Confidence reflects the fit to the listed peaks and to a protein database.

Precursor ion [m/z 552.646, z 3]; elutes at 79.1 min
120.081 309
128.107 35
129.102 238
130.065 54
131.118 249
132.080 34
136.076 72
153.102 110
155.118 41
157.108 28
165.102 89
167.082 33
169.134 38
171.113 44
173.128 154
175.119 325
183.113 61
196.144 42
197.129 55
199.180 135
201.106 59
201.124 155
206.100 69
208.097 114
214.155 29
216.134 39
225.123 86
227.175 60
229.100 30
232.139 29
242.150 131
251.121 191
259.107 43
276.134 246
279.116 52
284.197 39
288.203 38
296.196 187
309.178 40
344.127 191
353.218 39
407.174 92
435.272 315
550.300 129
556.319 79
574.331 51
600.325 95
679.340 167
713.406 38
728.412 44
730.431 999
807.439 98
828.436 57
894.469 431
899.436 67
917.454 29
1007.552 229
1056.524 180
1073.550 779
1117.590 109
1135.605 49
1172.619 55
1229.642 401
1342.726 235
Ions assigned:
- y1-18, 157.11
- int VP-28, 169.13
- int IG, 171.11
- a2, 173.13
- y1, 175.12
- b2-18, 183.11
- int VP, 197.13
- int II-28, 199.18
- int PM-28, 201.11
- b2, 201.12
- int II, 227.18
- int PM, 229.10
- int IIG, 284.20
- b3-18, 296.20
- y5^2, 309.18
- int PMD, 344.13
- y5-17, 600.33
- y6-17, 713.41
- y13^2, 728.41
- y6, 730.43
- y7-17, 828.44
- y9-17, 1056.52
- y9, 1073.55
- y10, 1172.62
- y11, 1229.64
- y12, 1342.73
Best hit: LSIIGVPMDLGQTRR (confident, 99%)
Modified residues: none
Explained intensity: 51%
Protein match: Arginase (rocF, A0A0B6ALF5)
Protein's organism: Priestia megaterium
Observed mass: 1654.916 Da
Stretches of unproven order: L1-S2, P7-D9, G11-R14
Likely co-fragmented peptide: LQMFQISKEDFIR (3+, m/z 552.29): b2 242.15, y2 288.20, y3 435.27, y4 550.30, y5 679.34, y6 807.44, y7 894.47, y8 1007.55, y9 1135.61

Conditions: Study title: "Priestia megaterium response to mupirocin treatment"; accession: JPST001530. Biological source: Priestia megaterium NBRC 15308 = ATCC 14581. Experimental condition: strain: NBRC 15308 (ATCC 14581). Digestion: trypsin. Data acquired on Q Exactive.